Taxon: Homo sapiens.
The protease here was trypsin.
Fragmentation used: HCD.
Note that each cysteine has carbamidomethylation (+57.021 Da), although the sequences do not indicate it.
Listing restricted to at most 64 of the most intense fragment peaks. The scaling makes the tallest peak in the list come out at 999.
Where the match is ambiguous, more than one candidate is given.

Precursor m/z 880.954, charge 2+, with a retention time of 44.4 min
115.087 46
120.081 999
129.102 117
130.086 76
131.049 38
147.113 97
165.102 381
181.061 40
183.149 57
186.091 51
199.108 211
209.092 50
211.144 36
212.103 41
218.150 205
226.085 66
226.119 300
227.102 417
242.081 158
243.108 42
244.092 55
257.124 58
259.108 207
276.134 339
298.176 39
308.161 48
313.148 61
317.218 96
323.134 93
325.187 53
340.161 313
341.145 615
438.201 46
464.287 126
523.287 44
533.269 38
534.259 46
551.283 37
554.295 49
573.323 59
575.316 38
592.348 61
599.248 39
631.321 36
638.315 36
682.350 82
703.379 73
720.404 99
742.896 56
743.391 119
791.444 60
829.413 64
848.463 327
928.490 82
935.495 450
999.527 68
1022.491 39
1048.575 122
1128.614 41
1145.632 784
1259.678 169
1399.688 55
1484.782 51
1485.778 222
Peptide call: FQPQ[Deamidated]NPLSGAQQFVAK (confidence 95%)
Modifications: deamidation on Q4; Formula: C80H121N21O24; Bond coverage: 13 of 15
Peaks accounted for:
- immonium F, 120.081
- y_1-H2O+, 129.102
- y_1-NH3+, 130.086
- y_1+, 147.113
- internal-PL-CO, 183.149
- internal-PQ[Deamidated]-CO, 199.108
- internal-PL, 211.144
- internal-NP, 212.103
- y_2+, 218.150
- internal-QP, 226.119
- internal-PQ[Deamidated], 227.102
- internal-Q[Deamidated]N, 244.092
- internal-QQ, 257.124
- b_2-NH3+, 259.108
- b_2+, 276.134
- internal-PLS, 298.176
- y_3+, 317.218
- internal-NPL, 325.187
- internal-PQ[Deamidated]N, 341.145
- internal-PQ[Deamidated]NP, 438.201
- y_4+, 464.287
- internal-PQ[Deamidated]NPL, 551.283
- internal-PLSGAQ, 554.295
- y_11++, 573.323
- y_5-NH3+, 575.316
- y_5+, 592.348
- b_5-NH3+, 599.248
- internal-PQ[Deamidated]NPLS, 638.315
- y_6-NH3+, 703.379
- y_6+, 720.404
- y_14++, 743.391
- y_7+, 791.444
- y_8+, 848.463
- y_9+, 935.495
- y_10+, 1048.575
- y_11-NH3+, 1128.614
- y_11+, 1145.632
- y_12+, 1259.678
- y_14+, 1485.778